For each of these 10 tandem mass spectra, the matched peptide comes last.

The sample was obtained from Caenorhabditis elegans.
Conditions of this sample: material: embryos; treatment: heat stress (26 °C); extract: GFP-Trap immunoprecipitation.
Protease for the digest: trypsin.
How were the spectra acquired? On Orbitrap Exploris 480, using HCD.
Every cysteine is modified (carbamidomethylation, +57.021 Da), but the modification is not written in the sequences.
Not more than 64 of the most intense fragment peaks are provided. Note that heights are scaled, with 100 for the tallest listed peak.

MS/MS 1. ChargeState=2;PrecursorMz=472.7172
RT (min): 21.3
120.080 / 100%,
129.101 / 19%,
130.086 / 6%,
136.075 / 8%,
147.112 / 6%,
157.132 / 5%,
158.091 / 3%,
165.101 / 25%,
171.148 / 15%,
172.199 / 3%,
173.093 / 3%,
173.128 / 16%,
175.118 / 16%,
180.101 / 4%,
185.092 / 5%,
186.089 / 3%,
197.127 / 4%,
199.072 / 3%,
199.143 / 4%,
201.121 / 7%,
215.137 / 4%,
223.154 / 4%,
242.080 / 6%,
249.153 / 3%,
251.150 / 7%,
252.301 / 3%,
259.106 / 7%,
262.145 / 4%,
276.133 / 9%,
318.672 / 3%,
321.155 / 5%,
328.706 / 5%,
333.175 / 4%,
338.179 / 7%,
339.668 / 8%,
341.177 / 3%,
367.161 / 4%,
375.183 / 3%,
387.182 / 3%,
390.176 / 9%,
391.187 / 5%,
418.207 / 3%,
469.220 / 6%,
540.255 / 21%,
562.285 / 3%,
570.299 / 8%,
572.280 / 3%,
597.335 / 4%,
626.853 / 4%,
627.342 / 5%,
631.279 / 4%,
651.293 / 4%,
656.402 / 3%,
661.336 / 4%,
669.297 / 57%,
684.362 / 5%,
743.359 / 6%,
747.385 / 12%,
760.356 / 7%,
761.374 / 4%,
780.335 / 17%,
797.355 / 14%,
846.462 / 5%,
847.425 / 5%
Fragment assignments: y1+ +R at 175.118; y2+ +Y at 338.179; y3+ +M at 469.220; y4+ +A at 540.255; y5+ +E at 669.297; y6+ +Q at 797.355; b2+ +FQ at 276.133; y1-NH3+ at 158.091; y2-NH3+ at 321.155; y5-H2O+ at 651.293; y6-NH3+ at 780.335; y6-H2O++ at 390.176; b2-NH3+ at 259.106; immonium F at 120.080; immonium Y at 136.075
Interpretation: FQEAMYR (near certain, 99%)
Formula: C42H61N11O12S; Calculated monoisotopic mass: 943.4222 Da; Explained intensity: 50%; Observed mass: 943.420 Da

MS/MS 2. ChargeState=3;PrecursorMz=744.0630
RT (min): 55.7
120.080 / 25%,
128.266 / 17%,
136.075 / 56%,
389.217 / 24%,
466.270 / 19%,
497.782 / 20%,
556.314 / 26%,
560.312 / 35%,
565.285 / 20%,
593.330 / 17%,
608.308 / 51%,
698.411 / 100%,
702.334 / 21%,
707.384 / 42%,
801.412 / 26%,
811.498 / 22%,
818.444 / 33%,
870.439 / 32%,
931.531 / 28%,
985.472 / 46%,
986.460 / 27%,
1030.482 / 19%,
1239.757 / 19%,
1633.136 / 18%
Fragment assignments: y5+ at 560.312; y6+ +F at 707.384; y7+ +Y at 870.439; y8+ +D at 985.472; b6+ at 608.308; b8+ +PL at 818.444; b9+ +I at 931.531; b9++ at 466.270; b8-NH3+ at 801.412; immonium F at 120.080; immonium Y at 136.075
Interpretation: NVSHGIPLIQSVDYFAVTNR (very likely, 90%)
Formula: C100H156N28O30; Calculated monoisotopic mass: 2229.1542 Da; Explained intensity: 53%; Observed mass: 2229.167 Da

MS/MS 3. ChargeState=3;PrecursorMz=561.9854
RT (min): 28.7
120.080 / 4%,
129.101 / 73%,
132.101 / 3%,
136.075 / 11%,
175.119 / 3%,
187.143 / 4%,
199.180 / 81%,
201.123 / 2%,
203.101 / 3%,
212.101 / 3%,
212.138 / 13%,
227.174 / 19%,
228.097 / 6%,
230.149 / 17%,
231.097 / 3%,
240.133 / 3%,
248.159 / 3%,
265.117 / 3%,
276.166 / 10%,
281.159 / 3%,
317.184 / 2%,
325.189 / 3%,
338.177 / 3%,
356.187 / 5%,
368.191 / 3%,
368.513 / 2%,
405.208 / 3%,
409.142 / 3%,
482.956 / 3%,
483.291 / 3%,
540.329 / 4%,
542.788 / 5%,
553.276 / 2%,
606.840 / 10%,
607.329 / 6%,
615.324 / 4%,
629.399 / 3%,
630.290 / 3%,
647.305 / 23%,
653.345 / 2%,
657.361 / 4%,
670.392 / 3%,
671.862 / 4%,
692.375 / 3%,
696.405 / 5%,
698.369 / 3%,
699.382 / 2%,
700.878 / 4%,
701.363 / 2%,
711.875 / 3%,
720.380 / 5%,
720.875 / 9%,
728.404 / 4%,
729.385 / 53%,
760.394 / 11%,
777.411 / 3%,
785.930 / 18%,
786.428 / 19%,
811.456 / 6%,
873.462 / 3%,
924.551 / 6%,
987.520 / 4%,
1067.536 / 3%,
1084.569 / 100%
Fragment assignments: y1+ +R at 175.119; y2+ +T at 276.166; y3+ +E at 405.208; y5+ +NQ at 647.305; y6+ +I at 760.394; y8+ +NL at 987.520; y9+ +P at 1084.569; y9++ at 542.788; y10++ +K at 606.840; y11++ +T at 657.361; y12++ +S at 700.878; y13++ +G at 729.385; y14++ +L at 785.930; b2+ +LL at 227.174; b8+ at 811.456; b9+ +L at 924.551; y5-NH3+ at 630.290; y9-NH3+ at 1067.536; y13-H2O++ at 720.380; y13-NH3++ at 720.875; y14-NH3++ at 777.411; a2+ at 199.180; int ET-CO at 203.101; int PN at 212.101; int TK-H2O at 212.138; int TK at 230.149; int ET at 231.097; y14++ M+1 at 786.428
Interpretation: LLGSTKPNLINQETR (near certain, 99%)
Formula: C72H126N22O24; Calculated monoisotopic mass: 1682.9315 Da; Explained intensity: 69%; Observed mass: 1682.934 Da

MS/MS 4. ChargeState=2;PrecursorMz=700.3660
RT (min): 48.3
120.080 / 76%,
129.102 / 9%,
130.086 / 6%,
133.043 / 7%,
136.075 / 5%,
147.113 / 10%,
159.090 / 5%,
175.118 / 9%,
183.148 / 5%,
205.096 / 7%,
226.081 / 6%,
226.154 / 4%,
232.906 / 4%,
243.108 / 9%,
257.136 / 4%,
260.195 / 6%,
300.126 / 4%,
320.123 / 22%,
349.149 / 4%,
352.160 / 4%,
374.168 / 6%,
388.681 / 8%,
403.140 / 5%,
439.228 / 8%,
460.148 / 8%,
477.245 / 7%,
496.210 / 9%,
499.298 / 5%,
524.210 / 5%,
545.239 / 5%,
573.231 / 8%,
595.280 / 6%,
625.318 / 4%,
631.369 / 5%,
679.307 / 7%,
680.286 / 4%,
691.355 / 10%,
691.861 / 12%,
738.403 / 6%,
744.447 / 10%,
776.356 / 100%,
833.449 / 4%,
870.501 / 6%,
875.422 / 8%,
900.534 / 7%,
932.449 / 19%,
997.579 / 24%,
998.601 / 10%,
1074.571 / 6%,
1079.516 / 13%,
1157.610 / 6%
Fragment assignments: y1+ +K at 147.113; y2+ +L at 260.195; y5+ +EEI at 631.369; y6+ +I at 744.447; y8+ +GV at 900.534; y9+ +P at 997.579; y9++ at 499.298; y10+ +C at 1157.610; b2+ +QN at 243.108; b3+ +C at 403.140; y1-H2O+ at 129.102; y1-NH3+ at 130.086; b2-NH3+ at 226.081; precursor-H2O++ at 691.355; precursor-NH3++ at 691.861; int PGVIEE at 625.318; immonium C(cam) at 133.043
Interpretation: QNCPGVIEEILK (near certain, 99%)
Formula: C60H102N16O20S; Calculated monoisotopic mass: 1398.7177 Da; Explained intensity: 26%; Observed mass: 1398.717 Da

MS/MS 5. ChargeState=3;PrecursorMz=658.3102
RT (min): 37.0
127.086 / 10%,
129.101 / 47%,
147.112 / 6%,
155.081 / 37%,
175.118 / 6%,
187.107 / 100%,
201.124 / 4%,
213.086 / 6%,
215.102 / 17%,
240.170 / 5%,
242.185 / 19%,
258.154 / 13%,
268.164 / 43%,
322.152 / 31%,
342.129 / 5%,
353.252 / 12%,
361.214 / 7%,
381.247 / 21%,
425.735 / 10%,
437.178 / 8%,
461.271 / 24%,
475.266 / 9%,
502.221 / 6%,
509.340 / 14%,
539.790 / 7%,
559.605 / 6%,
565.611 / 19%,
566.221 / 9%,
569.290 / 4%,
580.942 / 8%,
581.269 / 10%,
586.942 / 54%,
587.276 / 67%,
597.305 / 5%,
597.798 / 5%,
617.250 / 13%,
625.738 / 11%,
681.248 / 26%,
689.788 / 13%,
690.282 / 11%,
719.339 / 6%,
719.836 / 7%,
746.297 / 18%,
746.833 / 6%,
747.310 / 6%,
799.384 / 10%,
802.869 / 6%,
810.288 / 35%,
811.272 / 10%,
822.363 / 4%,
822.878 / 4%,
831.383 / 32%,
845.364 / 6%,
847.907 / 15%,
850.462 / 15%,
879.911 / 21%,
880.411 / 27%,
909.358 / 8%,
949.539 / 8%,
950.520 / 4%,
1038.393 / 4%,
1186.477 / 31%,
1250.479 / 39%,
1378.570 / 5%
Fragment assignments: y1+ +R at 175.118; y2+ +M(ox) at 322.152; y3+ +D at 437.178; y4+ +E at 566.221; y5+ +D at 681.248; y6+ +E at 810.288; y7+ +V at 909.358; y8+ +E at 1038.393; y10+ +PD at 1250.479; y10++ at 625.738; y11+ +K at 1378.570; y11++ at 689.788; y13++ +IL at 802.869; y14++ +G at 831.383; y15++ +P at 879.911; y15+++ at 586.942; b2+ +DV at 215.102; y2-CH4SO+ at 258.154; y4-CH4SO+ at 502.221; y5-CH4SO+ at 617.250; y7-CH4SO+ at 845.364; y10-CH4SO+ at 1186.477; y14-CH4SO++ at 799.384; y14-NH3++ at 822.878; y15-CH4SO++ at 847.907; a2+ at 187.107; int PGI at 268.164; int PDE at 342.129; int PGIL at 381.247; int PGILK at 509.340; y15+++ M+1 at 587.276; y15++ M+1 at 880.411
Interpretation: DVPGILKPDEVEDEDM(ox)R (near certain, 99%)
Formula: C82H133N21O33S; Calculated monoisotopic mass: 1971.9095 Da; Explained intensity: 66%; Observed mass: 1971.909 Da

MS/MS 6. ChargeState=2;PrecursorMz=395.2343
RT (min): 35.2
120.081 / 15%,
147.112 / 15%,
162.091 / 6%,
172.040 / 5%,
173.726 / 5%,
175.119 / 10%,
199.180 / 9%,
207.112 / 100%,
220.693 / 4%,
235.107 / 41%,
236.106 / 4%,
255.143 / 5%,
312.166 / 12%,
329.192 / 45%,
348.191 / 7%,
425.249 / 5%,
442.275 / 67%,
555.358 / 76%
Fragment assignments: y1+ +R at 175.119; y3+ +GP at 329.192; y4+ +I at 442.275; y5+ +I at 555.358; b2+ +SF at 235.107; b3+ +I at 348.191; y2-NH3+ at 255.143; y3-NH3+ at 312.166; y4-NH3+ at 425.249; a2+ at 207.112; immonium F at 120.081
Interpretation: SFIIGPR (very likely, 95%)
Formula: C37H60N10O9; Calculated monoisotopic mass: 788.4545 Da; Explained intensity: 89%; Observed mass: 788.454 Da

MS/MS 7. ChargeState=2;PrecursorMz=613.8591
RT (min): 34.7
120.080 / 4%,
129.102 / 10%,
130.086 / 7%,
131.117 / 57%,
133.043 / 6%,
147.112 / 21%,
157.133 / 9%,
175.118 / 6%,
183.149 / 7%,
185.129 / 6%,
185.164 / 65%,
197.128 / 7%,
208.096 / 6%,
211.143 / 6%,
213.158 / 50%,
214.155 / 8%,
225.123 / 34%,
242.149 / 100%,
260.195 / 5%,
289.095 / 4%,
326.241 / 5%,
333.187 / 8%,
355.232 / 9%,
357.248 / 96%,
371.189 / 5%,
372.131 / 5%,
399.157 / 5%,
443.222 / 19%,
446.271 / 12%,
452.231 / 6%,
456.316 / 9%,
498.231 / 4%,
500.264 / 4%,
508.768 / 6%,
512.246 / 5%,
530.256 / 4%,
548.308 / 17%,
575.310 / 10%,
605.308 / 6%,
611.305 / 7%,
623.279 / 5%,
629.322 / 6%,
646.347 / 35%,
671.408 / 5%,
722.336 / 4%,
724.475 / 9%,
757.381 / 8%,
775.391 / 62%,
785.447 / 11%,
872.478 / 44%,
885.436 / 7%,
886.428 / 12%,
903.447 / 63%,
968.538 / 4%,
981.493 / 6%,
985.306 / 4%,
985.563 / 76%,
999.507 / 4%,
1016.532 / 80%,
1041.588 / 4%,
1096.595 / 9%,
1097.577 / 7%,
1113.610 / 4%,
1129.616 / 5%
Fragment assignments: y1+ +K at 147.112; y2+ +L at 260.195; y3+ +P at 357.248; y4+ +V at 456.316; y6+ +NT at 671.408; y7+ +N at 785.447; y8+ +S at 872.478; y9+ +L at 985.563; b2+ +LQ at 242.149; b3+ +L at 355.232; y1-H2O+ at 129.102; y1-NH3+ at 130.086; y9-NH3+ at 968.538; y10-NH3+ at 1096.595; y10-H2O++ at 548.308; b2-NH3+ at 225.123; a2+ at 214.155; int PL-CO at 183.149; int VP at 197.128; int PL at 211.143; int QLSN at 443.222
Interpretation: LQLSNNTVPLK (near certain, 99%)
Formula: C54H95N15O17; Calculated monoisotopic mass: 1225.7030 Da; Explained intensity: 45%; Observed mass: 1225.704 Da

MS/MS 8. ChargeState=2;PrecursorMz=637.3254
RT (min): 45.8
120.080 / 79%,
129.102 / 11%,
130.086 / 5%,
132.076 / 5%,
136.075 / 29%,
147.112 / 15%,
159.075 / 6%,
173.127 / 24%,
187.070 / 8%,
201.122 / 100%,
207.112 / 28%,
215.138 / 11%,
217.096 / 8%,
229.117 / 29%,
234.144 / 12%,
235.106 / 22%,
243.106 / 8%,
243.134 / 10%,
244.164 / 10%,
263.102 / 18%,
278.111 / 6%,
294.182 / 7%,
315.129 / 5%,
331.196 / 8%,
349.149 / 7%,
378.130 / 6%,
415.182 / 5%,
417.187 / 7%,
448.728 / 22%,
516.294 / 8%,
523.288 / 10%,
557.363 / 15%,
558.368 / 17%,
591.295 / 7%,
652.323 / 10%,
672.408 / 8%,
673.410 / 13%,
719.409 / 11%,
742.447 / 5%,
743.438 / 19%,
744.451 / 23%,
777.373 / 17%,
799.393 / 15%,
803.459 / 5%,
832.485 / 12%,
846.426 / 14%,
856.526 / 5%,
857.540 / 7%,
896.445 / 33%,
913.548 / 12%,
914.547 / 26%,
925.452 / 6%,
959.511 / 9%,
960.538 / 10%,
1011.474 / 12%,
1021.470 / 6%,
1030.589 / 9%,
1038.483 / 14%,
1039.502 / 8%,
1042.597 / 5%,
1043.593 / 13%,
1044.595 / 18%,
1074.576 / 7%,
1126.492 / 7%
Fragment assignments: y4+ at 516.294; y7+ +CGL at 846.426; y8+ +I at 959.511; b2+ +DA at 187.070; b3+ +Q at 315.129; a2+ at 159.075
Interpretation: DAQICGLPIMR (very likely, 90%)
Formula: C53H92N16O16S2; Calculated monoisotopic mass: 1272.6319 Da; Explained intensity: 5%; Observed mass: 1272.636 Da

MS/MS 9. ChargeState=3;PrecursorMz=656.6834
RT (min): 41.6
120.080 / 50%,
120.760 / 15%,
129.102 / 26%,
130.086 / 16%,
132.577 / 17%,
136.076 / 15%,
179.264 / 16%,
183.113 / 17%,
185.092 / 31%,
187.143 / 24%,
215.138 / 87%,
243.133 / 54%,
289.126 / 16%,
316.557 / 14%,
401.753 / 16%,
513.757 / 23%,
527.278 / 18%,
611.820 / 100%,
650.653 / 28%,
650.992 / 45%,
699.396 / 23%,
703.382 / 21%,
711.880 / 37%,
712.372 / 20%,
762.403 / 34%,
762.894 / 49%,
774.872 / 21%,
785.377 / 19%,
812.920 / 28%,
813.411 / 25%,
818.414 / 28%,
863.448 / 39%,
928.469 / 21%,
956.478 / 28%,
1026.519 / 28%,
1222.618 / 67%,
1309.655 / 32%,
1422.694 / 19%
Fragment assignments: y5+ at 703.382; y6+ +D at 818.414; y8+ +AH at 1026.519; y8++ at 513.757; y10+ +PV at 1222.618; y10++ at 611.820; y11+ +S at 1309.655; y12++ +L at 711.880; y13++ +T at 762.403; y14++ +T at 812.920; y15++ +T at 863.448; b2+ +LE at 243.133; a2+ at 215.138; precursor-NH3+++ at 650.992; int SP at 185.092
Interpretation: LETTTLSPVAHDQTWLR (very likely, 90%)
Formula: C87H138N24O28; Calculated monoisotopic mass: 1967.0112 Da; Explained intensity: 56%; Observed mass: 1967.028 Da

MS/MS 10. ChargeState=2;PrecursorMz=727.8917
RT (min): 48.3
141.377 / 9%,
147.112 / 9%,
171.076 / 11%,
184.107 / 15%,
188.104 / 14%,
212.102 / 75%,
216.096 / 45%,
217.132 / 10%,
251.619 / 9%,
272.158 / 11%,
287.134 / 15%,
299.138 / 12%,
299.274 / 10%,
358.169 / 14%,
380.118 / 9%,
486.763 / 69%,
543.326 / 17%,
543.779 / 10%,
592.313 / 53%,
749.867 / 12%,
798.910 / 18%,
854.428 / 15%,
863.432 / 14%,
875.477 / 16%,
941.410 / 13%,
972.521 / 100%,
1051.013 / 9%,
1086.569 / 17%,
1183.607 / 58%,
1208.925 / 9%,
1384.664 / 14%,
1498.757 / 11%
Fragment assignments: y5+ at 543.326; y9+ at 875.477; y10+ +P at 972.521; y10++ at 486.763; y11+ +N at 1086.569; y11++ at 543.779; y12+ +P at 1183.607; y12++ at 592.313; b3+ +SAI at 272.158; int PN-CO at 184.107; int PN at 212.102
Interpretation: SAIPNPFGGAPALSR (very likely, 90%)
Formula: C65H103N19O19; Calculated monoisotopic mass: 1453.7678 Da; Explained intensity: 61%; Observed mass: 1453.769 Da